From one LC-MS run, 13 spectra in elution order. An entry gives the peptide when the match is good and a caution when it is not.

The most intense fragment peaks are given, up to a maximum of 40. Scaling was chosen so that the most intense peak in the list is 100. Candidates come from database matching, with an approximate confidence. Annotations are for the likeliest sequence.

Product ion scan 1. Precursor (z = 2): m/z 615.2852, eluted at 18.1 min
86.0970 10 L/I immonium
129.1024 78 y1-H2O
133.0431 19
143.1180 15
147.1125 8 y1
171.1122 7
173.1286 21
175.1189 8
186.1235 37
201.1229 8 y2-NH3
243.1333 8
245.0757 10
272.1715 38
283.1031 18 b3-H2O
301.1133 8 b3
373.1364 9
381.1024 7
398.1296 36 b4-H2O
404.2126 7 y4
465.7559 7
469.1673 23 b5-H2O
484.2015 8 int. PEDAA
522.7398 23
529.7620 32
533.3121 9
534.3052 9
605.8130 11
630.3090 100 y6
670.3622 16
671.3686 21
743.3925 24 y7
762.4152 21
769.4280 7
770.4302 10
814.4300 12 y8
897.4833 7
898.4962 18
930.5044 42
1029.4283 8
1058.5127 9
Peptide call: EGNDALPEDAAK, almost certain, 99%
Formula: C50H80N14O22

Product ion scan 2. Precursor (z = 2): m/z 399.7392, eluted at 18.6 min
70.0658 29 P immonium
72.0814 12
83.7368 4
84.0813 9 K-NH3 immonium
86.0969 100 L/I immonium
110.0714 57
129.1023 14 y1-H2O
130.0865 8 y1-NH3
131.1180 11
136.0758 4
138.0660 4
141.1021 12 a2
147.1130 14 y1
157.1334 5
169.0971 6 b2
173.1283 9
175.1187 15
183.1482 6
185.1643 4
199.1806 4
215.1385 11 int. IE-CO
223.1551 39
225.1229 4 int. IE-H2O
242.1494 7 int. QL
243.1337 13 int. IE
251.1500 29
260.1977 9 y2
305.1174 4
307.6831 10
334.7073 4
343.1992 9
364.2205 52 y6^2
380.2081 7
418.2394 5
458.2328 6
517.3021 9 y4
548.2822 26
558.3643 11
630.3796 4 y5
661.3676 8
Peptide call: APIEQLK, almost certain, 99%
Formula: C36H63N9O11

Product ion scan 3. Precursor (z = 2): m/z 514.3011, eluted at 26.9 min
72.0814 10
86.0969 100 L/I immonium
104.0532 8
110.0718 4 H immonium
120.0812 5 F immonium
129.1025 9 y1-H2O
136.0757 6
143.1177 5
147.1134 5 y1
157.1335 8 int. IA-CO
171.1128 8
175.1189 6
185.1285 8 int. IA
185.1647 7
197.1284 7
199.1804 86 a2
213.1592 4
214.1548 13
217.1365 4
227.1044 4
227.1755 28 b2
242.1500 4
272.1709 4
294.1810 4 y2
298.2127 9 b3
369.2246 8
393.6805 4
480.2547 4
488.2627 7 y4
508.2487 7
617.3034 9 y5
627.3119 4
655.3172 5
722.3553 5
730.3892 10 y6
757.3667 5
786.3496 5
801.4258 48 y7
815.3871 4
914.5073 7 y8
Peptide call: IIALEGHFK, almost certain, 99%
Formula: C49H78N12O12

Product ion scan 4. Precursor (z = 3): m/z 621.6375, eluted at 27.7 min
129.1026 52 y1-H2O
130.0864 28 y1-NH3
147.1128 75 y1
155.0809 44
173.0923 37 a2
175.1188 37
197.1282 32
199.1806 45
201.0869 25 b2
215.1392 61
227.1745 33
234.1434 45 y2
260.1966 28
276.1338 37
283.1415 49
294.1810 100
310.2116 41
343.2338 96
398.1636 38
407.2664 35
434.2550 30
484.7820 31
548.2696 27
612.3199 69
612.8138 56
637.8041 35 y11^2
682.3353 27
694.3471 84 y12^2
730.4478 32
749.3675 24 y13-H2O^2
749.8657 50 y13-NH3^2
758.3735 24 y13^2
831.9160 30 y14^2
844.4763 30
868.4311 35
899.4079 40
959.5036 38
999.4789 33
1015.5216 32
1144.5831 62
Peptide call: EAFQLM(+15.99)DHDKDGIISK, highly likely, 90%
Formula: C80H127N21O28S

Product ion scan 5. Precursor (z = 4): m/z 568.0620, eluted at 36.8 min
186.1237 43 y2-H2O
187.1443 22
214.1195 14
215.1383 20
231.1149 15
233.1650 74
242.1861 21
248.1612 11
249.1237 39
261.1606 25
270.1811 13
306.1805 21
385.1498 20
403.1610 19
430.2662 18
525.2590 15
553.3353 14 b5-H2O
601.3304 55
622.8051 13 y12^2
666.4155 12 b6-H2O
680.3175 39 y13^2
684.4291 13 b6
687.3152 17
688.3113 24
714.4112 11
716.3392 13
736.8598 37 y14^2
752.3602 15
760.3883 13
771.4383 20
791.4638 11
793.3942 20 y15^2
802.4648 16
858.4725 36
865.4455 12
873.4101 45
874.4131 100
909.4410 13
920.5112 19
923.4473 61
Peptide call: EKVTLLLLDGSHSYVATHTGK, about even, 60%

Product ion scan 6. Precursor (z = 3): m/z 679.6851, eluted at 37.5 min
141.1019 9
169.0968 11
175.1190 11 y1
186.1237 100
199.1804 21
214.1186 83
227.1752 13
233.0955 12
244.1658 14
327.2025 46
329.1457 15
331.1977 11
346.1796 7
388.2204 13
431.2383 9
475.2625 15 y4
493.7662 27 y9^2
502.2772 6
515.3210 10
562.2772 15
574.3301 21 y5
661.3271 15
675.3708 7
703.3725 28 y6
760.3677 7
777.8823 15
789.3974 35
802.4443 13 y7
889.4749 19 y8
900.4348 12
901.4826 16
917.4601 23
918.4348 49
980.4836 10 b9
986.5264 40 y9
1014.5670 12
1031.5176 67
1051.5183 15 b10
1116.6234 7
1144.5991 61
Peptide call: KYPFSGSVNAPSVEVSNVR, highly likely, 90%
Formula: C90H141N25O29
Apparently also in the isolation window: NVIIEQSWGSPK, 2+, precursor 679.36. Ions: 214.12 b2; 244.17 y2; 327.20 b3; 331.20 y3; 388.22 y4; 661.33 y6; 918.43 y8; 1031.52 y9; 1144.60 y10

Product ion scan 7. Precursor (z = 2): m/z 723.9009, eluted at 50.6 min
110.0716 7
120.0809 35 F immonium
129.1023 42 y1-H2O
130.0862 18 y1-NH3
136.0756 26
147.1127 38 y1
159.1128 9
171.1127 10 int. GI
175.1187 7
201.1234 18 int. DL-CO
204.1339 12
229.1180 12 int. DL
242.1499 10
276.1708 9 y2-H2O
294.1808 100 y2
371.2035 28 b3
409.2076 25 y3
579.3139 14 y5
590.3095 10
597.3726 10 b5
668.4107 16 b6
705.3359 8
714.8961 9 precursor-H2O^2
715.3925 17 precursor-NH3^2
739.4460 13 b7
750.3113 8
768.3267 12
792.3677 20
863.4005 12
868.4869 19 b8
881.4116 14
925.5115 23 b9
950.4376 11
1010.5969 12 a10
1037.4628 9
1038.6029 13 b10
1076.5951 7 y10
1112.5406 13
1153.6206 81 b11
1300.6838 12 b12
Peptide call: RVDLLAAEGIDFK, almost certain, 99%
Formula: C65H107N17O20

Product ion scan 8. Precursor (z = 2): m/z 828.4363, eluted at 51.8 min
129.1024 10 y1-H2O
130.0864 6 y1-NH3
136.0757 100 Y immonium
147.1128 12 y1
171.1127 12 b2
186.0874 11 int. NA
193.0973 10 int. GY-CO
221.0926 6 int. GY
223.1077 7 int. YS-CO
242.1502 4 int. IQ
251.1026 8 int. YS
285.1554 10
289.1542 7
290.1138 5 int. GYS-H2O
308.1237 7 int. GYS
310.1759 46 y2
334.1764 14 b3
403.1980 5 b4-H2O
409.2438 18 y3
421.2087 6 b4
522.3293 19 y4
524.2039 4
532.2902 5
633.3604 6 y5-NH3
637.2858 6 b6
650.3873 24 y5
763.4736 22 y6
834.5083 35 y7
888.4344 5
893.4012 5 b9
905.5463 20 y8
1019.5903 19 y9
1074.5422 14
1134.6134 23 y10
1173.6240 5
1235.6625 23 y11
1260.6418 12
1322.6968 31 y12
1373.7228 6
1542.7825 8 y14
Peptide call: IGYSTDNAAIQLVYK, almost certain, 99%
Formula: C75H118N18O24

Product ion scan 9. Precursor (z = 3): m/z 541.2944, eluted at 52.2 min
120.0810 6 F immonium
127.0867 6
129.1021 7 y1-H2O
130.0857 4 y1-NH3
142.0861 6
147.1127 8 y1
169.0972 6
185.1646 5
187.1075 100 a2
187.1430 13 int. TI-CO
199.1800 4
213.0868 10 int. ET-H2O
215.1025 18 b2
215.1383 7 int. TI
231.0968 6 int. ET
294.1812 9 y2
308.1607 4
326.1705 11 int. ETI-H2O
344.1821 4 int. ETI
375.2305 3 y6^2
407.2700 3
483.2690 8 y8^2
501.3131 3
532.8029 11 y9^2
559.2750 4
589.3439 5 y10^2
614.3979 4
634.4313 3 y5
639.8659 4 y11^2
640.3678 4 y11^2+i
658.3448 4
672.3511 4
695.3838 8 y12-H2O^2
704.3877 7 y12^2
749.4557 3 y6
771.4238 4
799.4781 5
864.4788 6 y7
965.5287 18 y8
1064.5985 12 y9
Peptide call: DVETIVTDDKVIFK, almost certain, 99%
Formula: C73H120N16O25

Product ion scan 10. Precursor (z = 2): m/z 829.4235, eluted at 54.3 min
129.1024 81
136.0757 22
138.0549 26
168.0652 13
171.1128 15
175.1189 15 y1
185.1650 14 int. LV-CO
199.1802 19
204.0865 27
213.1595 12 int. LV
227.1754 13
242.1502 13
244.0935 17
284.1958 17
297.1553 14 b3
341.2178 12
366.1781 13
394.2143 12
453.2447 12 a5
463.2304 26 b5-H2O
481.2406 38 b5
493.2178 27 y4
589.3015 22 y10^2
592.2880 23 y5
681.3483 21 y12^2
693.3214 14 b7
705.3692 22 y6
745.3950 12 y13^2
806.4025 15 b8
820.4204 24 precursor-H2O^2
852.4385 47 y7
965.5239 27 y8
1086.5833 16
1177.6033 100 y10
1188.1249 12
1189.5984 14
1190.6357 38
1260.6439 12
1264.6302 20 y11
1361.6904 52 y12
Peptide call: (-17.03)-QGKPSPDIFLVC(+57.02)ASR, almost certain, 99%
Formula: C73H116N20O22S

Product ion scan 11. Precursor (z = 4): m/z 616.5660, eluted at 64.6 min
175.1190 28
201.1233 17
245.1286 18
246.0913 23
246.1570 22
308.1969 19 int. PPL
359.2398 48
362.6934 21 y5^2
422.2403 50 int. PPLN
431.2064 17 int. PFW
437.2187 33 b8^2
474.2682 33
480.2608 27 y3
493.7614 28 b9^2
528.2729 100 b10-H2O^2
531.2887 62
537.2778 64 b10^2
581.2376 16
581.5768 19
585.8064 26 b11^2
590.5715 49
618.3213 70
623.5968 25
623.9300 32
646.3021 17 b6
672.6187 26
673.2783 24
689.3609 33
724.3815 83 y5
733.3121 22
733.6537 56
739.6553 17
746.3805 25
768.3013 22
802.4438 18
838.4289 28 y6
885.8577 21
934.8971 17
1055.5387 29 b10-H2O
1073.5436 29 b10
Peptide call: SNHAHVLNLSPPLNMNPFWFK, highly likely, 90%
Formula: C115H167N31O28S

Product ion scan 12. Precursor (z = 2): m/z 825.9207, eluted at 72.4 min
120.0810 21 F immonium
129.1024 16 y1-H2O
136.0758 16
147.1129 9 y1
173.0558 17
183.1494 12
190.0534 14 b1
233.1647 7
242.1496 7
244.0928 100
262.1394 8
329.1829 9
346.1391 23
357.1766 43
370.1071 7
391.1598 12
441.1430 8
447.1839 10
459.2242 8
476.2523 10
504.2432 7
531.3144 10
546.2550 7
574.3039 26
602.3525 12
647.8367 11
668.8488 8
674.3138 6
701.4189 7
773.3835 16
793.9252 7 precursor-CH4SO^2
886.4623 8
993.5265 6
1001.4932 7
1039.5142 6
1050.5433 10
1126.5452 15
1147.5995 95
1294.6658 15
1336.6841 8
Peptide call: (+42.01)-M(+15.99)VDGAVLDKLEAGFK, about even, 45%

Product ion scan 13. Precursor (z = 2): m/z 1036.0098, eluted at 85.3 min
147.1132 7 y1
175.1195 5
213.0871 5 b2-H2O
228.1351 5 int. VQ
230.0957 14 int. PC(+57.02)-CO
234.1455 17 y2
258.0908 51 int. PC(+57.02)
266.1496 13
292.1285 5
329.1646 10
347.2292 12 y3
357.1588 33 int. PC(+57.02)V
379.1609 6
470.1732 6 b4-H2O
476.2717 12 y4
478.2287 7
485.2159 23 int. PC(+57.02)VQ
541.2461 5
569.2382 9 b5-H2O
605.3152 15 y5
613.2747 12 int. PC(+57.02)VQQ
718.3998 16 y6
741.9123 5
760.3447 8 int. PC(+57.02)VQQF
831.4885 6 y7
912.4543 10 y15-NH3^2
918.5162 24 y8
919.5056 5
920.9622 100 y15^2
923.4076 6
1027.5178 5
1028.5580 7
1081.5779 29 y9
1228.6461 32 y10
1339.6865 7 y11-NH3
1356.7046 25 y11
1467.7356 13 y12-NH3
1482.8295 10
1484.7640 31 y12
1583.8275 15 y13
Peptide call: ETPC(+57.02)VQQFYSLLEELSK, almost certain, 99%
Formula: C92H143N21O31S

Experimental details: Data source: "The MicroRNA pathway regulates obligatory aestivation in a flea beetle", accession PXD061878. Source organism: Psylliodes chrysocephalus. The sample: material: whole body, adult females (pool of 4). Protease for the digest: trypsin. Precursors were fragmented using HCD; instrument: Q Exactive.